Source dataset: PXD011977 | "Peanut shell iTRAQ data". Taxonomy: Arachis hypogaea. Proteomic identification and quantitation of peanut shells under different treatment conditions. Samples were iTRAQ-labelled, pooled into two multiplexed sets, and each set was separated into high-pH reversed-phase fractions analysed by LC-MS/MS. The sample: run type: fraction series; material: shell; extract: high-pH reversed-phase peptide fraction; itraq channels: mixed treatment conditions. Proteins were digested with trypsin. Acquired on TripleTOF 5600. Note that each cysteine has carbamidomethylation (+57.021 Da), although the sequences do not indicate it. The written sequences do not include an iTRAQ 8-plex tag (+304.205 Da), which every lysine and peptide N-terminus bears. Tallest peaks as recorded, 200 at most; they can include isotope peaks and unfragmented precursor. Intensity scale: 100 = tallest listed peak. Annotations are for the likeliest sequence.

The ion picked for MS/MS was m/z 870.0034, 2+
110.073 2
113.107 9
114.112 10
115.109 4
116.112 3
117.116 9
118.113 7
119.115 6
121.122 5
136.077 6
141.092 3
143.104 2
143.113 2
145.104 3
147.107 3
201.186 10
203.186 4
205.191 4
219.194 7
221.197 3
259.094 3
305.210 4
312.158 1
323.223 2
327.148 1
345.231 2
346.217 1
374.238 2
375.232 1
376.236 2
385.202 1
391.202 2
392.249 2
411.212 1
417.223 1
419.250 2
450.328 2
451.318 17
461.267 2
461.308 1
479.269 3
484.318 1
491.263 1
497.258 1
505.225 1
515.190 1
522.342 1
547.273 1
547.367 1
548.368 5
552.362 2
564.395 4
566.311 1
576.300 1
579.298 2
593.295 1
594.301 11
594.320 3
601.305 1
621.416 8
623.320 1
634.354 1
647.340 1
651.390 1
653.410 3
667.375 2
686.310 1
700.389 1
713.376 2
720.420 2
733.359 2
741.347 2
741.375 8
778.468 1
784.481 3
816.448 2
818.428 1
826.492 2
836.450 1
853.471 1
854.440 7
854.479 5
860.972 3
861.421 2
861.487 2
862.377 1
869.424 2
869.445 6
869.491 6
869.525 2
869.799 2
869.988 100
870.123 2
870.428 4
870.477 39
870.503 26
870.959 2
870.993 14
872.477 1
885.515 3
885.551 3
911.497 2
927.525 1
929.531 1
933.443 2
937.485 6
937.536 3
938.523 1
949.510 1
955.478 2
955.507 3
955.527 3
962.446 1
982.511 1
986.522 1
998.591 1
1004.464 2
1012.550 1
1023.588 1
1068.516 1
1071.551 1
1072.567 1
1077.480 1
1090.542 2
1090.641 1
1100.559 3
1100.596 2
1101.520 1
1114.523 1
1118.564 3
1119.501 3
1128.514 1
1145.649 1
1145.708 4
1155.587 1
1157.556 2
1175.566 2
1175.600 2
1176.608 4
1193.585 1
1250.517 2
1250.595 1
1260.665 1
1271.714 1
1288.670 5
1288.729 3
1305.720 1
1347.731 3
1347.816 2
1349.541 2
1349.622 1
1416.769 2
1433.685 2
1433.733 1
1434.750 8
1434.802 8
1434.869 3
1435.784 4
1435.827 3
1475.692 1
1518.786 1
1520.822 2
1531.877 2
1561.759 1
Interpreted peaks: 113.107 -> reporter ion, 114.112 -> reporter ion, 115.109 -> reporter ion, 116.112 -> reporter ion, 117.116 -> reporter ion, 118.113 -> reporter ion, 119.115 -> reporter ion, 121.122 -> reporter ion, 136.077 -> imm(Y), 305.210 -> tag ion, 392.249 -> b1, 451.318 -> y1, 461.267 -> b2-18, 479.269 -> b2, 547.367 -> y2-17, 564.395 -> y2, 566.311 -> a3, 576.300 -> b3-18, 594.301 -> b3, 621.416 -> y3, 713.376 -> a4, 741.375 -> b4, 784.481 -> y4, 836.450 -> b5-18, 854.440 -> b5, 860.972 -> parent-18^2+, 861.487 -> parent-17^2+, 869.988 -> parent^2+, 885.551 -> y5, 937.485 -> b6-18, 955.507 -> b6, 1100.559 -> b7-18, 1118.564 -> b7, 1145.708 -> y7, 1157.556 -> b8-18, 1175.600 -> b8, 1288.670 -> b9, 1347.731 -> y9
Best hit: SSDFLTYGIK (0.98)
Modifications: only the fixed ones | Molecular formula: C66[13C]14H127N17[15N]2O23 | Monoisotopic mass: 1737.9763 Da | Mass error: +9.2 ppm | Explained intensity: 45% | Cleavages seen: 9 of 9 | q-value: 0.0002 | Neutral mass: 1737.992 Da